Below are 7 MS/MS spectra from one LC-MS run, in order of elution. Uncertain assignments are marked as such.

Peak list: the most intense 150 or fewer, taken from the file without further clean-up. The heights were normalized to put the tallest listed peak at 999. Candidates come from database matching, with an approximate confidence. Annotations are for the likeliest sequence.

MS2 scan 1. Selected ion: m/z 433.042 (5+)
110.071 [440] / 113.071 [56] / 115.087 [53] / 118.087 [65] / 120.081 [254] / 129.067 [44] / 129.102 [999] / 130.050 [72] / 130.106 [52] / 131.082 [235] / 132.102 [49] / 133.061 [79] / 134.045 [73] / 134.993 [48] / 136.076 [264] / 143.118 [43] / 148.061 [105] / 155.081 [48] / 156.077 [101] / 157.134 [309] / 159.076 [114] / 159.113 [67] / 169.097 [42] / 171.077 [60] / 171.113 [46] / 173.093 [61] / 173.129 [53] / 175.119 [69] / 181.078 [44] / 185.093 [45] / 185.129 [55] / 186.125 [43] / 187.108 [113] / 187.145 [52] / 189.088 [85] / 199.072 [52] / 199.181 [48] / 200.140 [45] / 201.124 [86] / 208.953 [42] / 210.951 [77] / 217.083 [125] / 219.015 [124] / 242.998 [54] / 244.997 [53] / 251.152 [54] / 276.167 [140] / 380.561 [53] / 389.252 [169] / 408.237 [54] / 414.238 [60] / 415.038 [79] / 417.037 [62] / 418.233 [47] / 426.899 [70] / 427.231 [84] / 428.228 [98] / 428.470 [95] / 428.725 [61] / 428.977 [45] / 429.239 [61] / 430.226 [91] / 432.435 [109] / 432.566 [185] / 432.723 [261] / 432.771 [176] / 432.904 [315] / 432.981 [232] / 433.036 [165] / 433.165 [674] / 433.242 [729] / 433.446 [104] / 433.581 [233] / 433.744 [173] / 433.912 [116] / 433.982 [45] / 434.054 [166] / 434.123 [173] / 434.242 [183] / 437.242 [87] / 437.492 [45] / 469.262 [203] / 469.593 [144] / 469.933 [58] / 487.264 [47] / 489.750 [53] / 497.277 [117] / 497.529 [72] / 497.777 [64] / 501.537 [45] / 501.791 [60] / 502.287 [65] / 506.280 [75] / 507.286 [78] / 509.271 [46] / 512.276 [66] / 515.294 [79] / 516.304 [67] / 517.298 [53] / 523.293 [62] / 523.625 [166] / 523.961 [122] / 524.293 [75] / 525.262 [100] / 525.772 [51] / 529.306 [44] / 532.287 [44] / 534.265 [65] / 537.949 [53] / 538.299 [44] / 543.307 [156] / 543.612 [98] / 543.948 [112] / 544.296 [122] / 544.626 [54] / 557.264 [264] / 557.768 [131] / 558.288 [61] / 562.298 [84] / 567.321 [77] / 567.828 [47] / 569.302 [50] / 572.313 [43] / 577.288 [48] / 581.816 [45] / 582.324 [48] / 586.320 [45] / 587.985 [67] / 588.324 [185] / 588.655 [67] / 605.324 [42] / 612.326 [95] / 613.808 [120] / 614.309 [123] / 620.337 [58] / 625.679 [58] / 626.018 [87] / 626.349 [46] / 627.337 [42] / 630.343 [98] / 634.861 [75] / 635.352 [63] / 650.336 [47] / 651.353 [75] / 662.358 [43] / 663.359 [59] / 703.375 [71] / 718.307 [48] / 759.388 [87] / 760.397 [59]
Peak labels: 175.119 is y(1) | 276.167 is y(2) | 389.252 is y(3) | 380.561 is y(9)^3+ | 634.861 is y(10)^2+ | 469.262 is y(11)^3+ | 587.985 is y(14)^3+ | 625.679 is y(15)^3+ | 159.076 is b(2) | 469.933 is b(12)^3+ | 186.125 is y(3)-H2O^2+ | 497.277 is b(5)-H2O | 131.082 is a(2) | 110.071 is imm. H | 469.593 is y(11)^3+ iso1 | 626.018 is y(15)^3+ iso1 | 626.349 is y(15)^3+ iso2
Rank 1: GTKLDQIHETKRHEVLTR
Confidence: 0.95
Measured neutral mass: 2160.174 Da

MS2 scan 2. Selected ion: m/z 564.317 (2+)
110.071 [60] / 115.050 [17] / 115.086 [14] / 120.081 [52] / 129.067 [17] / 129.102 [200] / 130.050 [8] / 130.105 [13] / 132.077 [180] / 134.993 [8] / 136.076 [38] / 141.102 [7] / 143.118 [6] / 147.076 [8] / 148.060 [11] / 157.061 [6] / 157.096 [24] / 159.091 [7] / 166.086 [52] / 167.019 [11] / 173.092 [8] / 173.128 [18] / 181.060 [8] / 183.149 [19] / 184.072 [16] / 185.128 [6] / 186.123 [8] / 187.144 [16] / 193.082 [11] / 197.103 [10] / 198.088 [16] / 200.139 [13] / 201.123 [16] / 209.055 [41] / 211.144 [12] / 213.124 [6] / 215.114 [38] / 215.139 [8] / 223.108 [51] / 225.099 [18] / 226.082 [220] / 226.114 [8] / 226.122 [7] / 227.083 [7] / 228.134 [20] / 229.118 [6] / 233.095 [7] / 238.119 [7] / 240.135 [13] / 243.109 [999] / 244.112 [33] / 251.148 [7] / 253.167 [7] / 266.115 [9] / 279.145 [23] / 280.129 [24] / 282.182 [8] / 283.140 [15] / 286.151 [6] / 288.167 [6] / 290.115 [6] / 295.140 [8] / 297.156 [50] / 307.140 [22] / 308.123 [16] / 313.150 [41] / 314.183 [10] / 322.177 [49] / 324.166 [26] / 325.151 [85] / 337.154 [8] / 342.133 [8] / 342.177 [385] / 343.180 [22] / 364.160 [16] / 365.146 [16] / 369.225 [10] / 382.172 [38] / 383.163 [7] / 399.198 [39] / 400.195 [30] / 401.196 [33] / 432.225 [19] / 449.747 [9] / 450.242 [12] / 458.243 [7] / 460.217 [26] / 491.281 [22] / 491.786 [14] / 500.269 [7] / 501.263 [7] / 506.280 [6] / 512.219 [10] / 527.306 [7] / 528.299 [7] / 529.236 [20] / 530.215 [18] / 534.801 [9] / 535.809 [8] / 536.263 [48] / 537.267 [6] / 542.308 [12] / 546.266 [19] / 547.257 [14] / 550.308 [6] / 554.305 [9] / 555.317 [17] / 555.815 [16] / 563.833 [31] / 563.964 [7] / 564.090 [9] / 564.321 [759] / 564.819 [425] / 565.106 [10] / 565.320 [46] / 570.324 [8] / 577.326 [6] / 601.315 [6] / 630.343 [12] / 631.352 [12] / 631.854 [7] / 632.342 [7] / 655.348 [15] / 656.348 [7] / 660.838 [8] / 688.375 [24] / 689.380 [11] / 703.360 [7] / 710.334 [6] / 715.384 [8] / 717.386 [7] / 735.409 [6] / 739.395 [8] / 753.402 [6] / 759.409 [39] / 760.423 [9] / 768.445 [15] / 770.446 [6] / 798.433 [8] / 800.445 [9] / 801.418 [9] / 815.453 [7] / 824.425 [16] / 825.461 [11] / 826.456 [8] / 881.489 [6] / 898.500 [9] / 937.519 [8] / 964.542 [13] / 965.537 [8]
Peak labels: 147.076 is y(2) | 688.375 is y(8) | 759.409 is y(9) | 213.124 is b(2) | 369.225 is b(3) | 554.305 is b(6) | 655.348 is b(7) | 768.445 is b(8) | 825.461 is b(9) | 491.281 is b(10)^2+ | 129.067 is y(2)-H2O | 286.151 is y(3)-NH3 | 898.500 is y(10)-NH3 | 449.747 is y(10)-NH3^2+ | 506.280 is y(11)-NH3^2+ | 964.542 is b(10)-NH3 | 185.128 is a(2) | 555.317 is prec-H2O^2+ | 564.321 is prec^2+ | 491.786 is b(10)^2+ iso1 | 555.815 is prec-H2O^2+ iso1 | 564.819 is prec^2+ iso1 | 565.320 is prec^2+ iso2 | 656.348 is b(7) iso1 | 689.380 is y(8) iso1 | 965.537 is b(10)-NH3 iso1
Rank 1: (ac)-GLRAGGTLGRAG
Confidence: 0.85
Competing matches: something unlisted, probability 0.15
Measured neutral mass: 1126.619 Da

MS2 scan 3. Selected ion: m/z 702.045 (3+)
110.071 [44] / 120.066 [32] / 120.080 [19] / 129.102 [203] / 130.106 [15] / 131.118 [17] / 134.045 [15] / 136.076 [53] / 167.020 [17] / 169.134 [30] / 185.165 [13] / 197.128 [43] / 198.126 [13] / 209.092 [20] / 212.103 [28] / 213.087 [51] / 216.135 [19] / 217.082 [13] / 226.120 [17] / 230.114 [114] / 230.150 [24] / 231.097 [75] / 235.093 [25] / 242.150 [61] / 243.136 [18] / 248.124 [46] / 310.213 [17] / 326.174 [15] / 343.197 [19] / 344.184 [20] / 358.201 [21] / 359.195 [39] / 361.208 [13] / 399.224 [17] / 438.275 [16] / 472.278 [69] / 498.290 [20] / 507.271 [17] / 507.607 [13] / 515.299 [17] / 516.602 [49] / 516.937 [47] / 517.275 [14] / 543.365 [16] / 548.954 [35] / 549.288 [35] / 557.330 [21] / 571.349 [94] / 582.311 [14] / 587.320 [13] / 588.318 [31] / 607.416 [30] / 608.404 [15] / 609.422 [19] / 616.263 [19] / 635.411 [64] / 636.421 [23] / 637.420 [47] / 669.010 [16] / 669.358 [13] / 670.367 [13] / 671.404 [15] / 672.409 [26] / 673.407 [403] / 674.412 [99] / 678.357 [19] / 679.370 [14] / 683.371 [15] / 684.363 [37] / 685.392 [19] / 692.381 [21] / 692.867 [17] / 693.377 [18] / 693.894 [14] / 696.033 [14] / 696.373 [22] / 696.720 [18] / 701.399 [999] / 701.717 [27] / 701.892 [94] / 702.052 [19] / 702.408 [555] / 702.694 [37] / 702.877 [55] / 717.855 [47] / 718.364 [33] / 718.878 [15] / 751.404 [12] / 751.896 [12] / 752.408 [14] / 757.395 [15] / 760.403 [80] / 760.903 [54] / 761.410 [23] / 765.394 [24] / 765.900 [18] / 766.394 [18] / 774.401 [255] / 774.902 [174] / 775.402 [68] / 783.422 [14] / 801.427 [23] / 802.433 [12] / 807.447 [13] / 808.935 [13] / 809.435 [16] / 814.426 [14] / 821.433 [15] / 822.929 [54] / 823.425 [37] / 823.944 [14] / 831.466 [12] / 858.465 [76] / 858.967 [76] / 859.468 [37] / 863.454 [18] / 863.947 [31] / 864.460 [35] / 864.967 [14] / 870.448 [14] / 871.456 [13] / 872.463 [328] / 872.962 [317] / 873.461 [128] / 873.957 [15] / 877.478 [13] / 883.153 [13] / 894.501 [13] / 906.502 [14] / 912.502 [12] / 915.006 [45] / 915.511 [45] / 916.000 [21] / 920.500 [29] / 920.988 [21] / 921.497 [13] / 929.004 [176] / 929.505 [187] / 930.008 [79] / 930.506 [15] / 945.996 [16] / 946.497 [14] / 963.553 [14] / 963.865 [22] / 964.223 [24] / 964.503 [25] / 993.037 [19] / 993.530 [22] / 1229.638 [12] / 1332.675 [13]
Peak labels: 120.066 is y(1) | 248.124 is y(2) | 361.208 is y(3) | 557.330 is y(5) | 216.135 is b(2) | 515.299 is b(5) | 678.357 is b(6) | 765.394 is b(7) | 717.855 is b(13)^2+ | 774.401 is b(14)^2+ | 822.929 is b(15)^2+ | 872.463 is b(16)^2+ | 929.004 is b(17)^2+ | 993.037 is b(18)^2+ | 230.114 is y(2)-H2O | 231.097 is y(2)-NH3 | 343.197 is y(3)-H2O | 344.184 is y(3)-NH3 | 198.126 is b(2)-H2O | 863.454 is b(16)-H2O^2+ | 863.947 is b(16)-NH3^2+ | 920.500 is b(17)-NH3^2+ | 696.373 is prec-NH3^3+ | 310.213 is internal-IPV | 438.275 is internal-QIPV | 136.076 is imm. Y | 766.394 is b(7) iso1 | 774.902 is b(14)^2+ iso1 | 775.402 is b(14)^2+ iso2 | 823.425 is b(15)^2+ iso1 | 872.962 is b(16)^2+ iso1 | 873.461 is b(16)^2+ iso2 | 873.957 is b(16)^2+ iso3 | 929.505 is b(17)^2+ iso1 | 930.008 is b(17)^2+ iso2 | 930.506 is b(17)^2+ iso3 | 993.530 is b(18)^2+ iso1
Rank 1: SKGNKYSAQGERQIPVLQT
Confidence: 0.98
Measured neutral mass: 2103.113 Da

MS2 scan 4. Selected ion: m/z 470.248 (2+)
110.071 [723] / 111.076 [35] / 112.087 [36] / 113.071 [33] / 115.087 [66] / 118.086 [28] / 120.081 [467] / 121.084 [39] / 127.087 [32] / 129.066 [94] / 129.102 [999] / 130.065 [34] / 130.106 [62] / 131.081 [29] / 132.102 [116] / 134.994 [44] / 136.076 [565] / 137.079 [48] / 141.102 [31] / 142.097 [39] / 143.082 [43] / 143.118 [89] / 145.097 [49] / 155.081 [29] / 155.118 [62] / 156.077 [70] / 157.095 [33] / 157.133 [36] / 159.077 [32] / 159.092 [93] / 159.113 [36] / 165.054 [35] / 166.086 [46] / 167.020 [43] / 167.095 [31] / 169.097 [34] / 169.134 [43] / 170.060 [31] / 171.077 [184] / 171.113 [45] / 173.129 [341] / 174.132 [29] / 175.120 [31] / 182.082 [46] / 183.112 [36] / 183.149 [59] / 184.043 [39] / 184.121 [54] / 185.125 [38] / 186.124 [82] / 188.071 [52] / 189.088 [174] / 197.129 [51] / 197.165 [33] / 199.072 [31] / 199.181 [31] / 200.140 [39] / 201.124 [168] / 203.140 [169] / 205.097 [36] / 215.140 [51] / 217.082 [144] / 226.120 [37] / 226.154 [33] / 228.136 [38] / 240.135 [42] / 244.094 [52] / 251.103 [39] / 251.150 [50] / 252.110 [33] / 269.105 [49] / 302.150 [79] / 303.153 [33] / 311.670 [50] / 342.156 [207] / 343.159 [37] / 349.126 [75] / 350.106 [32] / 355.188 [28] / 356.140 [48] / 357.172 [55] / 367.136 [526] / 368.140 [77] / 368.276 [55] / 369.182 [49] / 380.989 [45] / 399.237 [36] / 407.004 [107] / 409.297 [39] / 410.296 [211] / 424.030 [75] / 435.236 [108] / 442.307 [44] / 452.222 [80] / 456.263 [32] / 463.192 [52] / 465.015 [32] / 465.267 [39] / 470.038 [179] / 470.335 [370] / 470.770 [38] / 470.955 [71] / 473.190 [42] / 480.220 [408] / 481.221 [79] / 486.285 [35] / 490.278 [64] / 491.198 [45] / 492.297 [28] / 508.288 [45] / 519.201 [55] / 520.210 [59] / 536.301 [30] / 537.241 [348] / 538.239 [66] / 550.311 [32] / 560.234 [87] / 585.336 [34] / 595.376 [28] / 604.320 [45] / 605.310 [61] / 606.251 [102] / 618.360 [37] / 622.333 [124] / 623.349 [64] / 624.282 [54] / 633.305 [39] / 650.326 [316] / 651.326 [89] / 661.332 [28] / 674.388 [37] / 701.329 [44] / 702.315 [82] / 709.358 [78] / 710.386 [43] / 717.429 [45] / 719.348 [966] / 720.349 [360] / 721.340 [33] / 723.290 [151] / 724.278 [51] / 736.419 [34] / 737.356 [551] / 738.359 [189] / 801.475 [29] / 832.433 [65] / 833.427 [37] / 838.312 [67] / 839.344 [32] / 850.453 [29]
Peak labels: 203.140 is y(2) | 367.136 is b(3) | 480.220 is b(4) | 537.241 is b(5) | 650.326 is b(6) | 737.356 is b(7) | 369.182 is b(7)^2+ | 349.126 is b(3)-H2O | 350.106 is b(3)-NH3 | 463.192 is b(4)-NH3 | 520.210 is b(5)-NH3 | 633.305 is b(6)-NH3 | 719.348 is b(7)-H2O | 832.433 is b(8)-H2O | 452.222 is a(4) | 622.333 is a(6) | 709.358 is a(7) | 110.071 is imm. H | 111.076 is imm. H iso1 | 368.140 is b(3) iso1 | 481.221 is b(4) iso1 | 651.326 is b(6) iso1 | 720.349 is b(7)-H2O iso1 | 738.359 is b(7) iso1
Rank 1: DNHIGISIA
Confidence: 0.85
Competing matches: something unlisted, probability 0.15
Measured neutral mass: 938.481 Da

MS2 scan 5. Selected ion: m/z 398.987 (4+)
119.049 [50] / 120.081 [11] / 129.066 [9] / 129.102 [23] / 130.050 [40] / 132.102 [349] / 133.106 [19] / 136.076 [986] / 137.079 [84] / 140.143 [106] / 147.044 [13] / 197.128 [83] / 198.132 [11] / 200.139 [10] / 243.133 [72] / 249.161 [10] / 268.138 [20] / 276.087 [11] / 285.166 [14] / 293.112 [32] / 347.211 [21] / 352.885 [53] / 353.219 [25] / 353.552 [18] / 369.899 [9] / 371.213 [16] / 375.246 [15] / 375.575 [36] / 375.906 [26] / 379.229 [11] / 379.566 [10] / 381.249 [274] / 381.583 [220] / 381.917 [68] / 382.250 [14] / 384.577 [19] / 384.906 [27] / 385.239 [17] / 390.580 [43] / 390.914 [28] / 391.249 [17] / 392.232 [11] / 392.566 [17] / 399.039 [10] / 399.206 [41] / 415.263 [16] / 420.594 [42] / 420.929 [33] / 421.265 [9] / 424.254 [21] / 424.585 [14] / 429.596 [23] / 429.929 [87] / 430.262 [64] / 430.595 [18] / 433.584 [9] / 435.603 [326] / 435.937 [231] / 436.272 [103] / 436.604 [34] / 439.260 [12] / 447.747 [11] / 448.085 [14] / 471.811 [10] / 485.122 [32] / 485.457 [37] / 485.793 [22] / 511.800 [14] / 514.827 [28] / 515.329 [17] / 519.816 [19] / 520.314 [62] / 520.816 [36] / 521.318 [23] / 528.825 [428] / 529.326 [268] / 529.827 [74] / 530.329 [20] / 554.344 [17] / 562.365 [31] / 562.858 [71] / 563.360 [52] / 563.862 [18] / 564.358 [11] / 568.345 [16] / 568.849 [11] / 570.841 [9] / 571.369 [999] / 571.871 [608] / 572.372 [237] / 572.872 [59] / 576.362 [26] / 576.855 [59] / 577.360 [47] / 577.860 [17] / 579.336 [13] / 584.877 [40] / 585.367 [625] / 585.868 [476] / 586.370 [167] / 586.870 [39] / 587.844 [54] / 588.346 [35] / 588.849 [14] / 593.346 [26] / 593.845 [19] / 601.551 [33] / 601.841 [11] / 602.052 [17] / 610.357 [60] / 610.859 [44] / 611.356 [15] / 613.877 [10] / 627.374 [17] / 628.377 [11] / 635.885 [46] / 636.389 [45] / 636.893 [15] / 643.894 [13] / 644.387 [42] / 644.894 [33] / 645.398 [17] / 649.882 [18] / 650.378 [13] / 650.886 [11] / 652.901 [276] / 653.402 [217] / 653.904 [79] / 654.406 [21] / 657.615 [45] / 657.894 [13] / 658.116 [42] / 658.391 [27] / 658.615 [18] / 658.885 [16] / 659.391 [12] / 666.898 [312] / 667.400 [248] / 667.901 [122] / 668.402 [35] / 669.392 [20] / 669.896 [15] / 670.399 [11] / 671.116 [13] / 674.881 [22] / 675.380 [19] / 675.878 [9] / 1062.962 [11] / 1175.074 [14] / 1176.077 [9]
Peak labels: 132.102 is y(1) | 285.166 is b(2) | 415.263 is b(6)^2+ | 528.825 is b(8)^2+ | 352.885 is b(8)^3+ | 585.367 is b(9)^2+ | 390.580 is b(9)^3+ | 666.898 is b(10)^2+ | 243.133 is y(2)-H2O | 268.138 is b(2)-NH3 | 519.816 is b(8)-H2O^2+ | 520.314 is b(8)-NH3^2+ | 576.362 is b(9)-H2O^2+ | 576.855 is b(9)-NH3^2+ | 657.894 is b(10)-H2O^2+ | 658.391 is b(10)-NH3^2+ | 293.112 is internal-YE | 120.081 is imm. F | 136.076 is imm. Y | 133.106 is y(1) iso1 | 137.079 is imm. Y iso1 | 353.219 is b(8)^3+ iso1 | 353.552 is b(8)^3+ iso2 | 390.914 is b(9)^3+ iso1 | 391.249 is b(9)^3+ iso2 | 520.816 is b(8)-NH3^2+ iso1 | 521.318 is b(8)-NH3^2+ iso2 | 529.326 is b(8)^2+ iso1 | 529.827 is b(8)^2+ iso2 | 530.329 is b(8)^2+ iso3 | 577.360 is b(9)-NH3^2+ iso1 | 577.860 is b(9)-NH3^2+ iso2 | 585.868 is b(9)^2+ iso1 | 586.370 is b(9)^2+ iso2 | 586.870 is b(9)^2+ iso3 | 667.400 is b(10)^2+ iso1 | 667.901 is b(10)^2+ iso2 | 668.402 is b(10)^2+ iso3
Rank 1: QRLKFRLNLYEL
Confidence: 0.95
Measured neutral mass: 1591.919 Da

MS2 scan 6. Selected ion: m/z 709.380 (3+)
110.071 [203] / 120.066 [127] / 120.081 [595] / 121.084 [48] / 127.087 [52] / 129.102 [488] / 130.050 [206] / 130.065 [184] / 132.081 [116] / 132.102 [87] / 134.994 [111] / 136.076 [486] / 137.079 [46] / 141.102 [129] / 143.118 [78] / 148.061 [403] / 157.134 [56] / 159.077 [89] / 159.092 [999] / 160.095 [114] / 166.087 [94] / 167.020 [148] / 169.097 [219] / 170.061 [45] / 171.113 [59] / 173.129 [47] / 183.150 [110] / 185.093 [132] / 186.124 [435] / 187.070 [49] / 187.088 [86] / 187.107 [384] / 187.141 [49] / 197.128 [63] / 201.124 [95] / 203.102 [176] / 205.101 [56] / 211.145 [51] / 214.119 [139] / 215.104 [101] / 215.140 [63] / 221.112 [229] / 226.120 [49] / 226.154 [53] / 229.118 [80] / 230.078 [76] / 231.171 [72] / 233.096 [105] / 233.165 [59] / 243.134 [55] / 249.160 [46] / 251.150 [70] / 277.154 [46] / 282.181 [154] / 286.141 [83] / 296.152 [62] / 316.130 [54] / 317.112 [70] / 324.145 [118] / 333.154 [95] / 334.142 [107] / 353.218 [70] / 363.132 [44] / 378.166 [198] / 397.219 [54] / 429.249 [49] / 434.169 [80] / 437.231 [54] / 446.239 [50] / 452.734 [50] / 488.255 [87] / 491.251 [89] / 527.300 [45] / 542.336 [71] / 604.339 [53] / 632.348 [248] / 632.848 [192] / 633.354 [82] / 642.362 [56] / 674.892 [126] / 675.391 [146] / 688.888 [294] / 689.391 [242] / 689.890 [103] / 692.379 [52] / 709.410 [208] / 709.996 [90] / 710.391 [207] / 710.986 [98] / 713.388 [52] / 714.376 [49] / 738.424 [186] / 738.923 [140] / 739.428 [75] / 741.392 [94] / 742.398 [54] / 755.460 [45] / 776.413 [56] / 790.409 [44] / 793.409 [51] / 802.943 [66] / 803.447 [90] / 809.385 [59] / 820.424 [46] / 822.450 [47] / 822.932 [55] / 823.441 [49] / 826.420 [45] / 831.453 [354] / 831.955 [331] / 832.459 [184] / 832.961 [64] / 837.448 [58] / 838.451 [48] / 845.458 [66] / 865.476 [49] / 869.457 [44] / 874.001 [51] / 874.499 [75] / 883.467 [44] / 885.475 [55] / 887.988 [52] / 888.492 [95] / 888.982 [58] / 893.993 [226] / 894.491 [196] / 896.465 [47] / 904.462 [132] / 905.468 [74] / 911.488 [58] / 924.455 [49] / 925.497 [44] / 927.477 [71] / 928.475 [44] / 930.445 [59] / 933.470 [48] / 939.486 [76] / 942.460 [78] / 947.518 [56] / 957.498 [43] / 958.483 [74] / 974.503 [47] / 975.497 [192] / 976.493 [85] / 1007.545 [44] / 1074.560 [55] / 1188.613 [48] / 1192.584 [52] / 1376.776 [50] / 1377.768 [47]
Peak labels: 120.066 is y(1) | 221.112 is y(2) | 169.097 is b(2) | 282.181 is b(3) | 353.218 is b(4) | 632.348 is b(12)^2+ | 1376.776 is b(13) | 688.888 is b(13)^2+ | 738.424 is b(14)^2+ | 802.943 is b(15)^2+ | 831.453 is b(16)^2+ | 203.102 is y(2)-H2O | 334.142 is y(3)-H2O | 822.450 is b(16)-H2O^2+ | 141.102 is a(2) | 286.141 is internal-VEG | 434.169 is internal-DNFG | 110.071 is imm. H | 120.081 is imm. F | 121.084 is imm. F iso1 | 632.848 is b(12)^2+ iso1 | 633.354 is b(12)^2+ iso2 | 689.391 is b(13)^2+ iso1 | 689.890 is b(13)^2+ iso2 | 738.923 is b(14)^2+ iso1 | 739.428 is b(14)^2+ iso2 | 803.447 is b(15)^2+ iso1 | 831.955 is b(16)^2+ iso1 | 832.459 is b(16)^2+ iso2 | 832.961 is b(16)^2+ iso3 | 1377.768 is b(13) iso1
Rank 1: APLAKVIHDNFGIVEGLMTT
Confidence: 0.99
Measured neutral mass: 2125.118 Da

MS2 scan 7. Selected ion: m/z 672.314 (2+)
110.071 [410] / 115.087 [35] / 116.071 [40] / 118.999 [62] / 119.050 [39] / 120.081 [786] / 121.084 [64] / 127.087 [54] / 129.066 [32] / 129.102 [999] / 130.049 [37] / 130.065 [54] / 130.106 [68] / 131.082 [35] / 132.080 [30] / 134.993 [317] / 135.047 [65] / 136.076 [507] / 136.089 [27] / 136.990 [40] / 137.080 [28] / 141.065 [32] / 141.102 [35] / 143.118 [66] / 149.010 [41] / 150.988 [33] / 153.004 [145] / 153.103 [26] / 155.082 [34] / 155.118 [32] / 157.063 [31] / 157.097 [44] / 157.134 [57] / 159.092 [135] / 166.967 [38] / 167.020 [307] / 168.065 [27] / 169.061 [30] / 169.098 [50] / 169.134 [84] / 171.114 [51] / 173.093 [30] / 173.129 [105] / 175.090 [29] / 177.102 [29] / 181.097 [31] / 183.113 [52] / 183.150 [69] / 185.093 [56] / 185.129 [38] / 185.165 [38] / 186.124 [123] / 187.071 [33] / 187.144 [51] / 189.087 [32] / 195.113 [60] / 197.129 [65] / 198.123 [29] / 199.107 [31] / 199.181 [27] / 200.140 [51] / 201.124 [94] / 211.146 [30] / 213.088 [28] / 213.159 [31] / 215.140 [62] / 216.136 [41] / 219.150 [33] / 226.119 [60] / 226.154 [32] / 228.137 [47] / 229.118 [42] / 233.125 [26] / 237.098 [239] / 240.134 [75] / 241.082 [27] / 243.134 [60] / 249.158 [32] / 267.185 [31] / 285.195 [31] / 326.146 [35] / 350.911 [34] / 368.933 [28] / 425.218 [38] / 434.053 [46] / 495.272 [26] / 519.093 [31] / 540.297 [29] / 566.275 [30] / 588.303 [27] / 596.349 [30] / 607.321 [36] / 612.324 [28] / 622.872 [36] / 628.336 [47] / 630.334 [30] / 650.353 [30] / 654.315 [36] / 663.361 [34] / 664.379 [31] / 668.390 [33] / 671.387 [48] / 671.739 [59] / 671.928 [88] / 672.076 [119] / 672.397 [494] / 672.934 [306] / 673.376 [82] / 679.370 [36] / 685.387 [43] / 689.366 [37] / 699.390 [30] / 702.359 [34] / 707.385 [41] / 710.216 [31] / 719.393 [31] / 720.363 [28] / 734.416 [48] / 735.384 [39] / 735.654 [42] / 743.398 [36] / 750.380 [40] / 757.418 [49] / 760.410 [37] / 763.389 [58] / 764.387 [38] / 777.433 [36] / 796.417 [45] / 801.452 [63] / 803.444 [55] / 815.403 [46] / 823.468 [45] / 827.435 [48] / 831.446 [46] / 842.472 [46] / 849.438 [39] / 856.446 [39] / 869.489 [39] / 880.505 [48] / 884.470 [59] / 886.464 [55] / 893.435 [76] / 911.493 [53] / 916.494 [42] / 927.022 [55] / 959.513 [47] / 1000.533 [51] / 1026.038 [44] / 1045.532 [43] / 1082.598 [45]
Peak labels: none made
Rank 1: not identified
Measured neutral mass: 1342.613 Da

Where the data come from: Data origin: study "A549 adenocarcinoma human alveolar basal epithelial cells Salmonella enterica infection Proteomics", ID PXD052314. The study's record names Escherichia coli and Homo sapiens. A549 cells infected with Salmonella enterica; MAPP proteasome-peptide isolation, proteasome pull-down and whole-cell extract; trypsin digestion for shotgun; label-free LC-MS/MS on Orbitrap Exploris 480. Conditions of this sample: strain: A549; material: cells. No protease digestion was performed before the peptides were measured. Instrument: Orbitrap Exploris 480; fragmentation: HCD.